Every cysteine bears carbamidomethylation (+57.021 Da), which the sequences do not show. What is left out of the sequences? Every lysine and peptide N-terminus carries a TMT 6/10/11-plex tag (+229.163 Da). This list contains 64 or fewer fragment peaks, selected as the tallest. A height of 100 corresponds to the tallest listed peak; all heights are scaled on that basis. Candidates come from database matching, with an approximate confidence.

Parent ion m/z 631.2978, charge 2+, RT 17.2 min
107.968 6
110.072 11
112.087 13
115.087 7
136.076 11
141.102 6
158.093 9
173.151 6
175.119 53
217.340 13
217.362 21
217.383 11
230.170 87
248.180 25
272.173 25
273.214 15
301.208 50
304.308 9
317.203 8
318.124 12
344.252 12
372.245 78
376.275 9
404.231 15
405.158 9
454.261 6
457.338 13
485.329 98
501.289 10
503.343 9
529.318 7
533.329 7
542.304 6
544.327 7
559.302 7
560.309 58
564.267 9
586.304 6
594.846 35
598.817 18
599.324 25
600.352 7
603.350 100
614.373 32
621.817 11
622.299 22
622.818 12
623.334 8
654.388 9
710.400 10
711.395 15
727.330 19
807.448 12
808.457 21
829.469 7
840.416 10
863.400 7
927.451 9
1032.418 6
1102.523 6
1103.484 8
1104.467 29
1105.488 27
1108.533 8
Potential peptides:
1) SSCYISCR (99%)
PTMs: only the fixed ones
Molecular formula: C48[13C]4H85N14[15N]O17S2
Theoretical neutral mass: 1260.5794 Da
Precursor mass error: +1.3 ppm
Share of listed intensity explained: 23%
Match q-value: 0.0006
Protein: Senataxin (Setx, A0A8I5ZYQ6)
Position in protein: 1245-1252
Fragment ions: Imm-R-17 at 112.087, Imm-Y at 136.076, y1-17 at 158.093, y1 at 175.119, intact tag at 230.170, b1 at 317.203, y2-17 at 318.124, b2 at 404.231, y3-17 at 405.158, b3 at 564.267, parent-18^2 at 622.299, b4 at 727.330, b5 at 840.416, b6 at 927.451

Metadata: Taxonomy: Rattus norvegicus. Sample conditions: material: adenohypophysis; multiplexed conditions: negative control and GnRH (gonadorelin) treated. Proteins were digested with trypsin. Acquisition details: instrument Q Exactive HF, fragmentation HCD.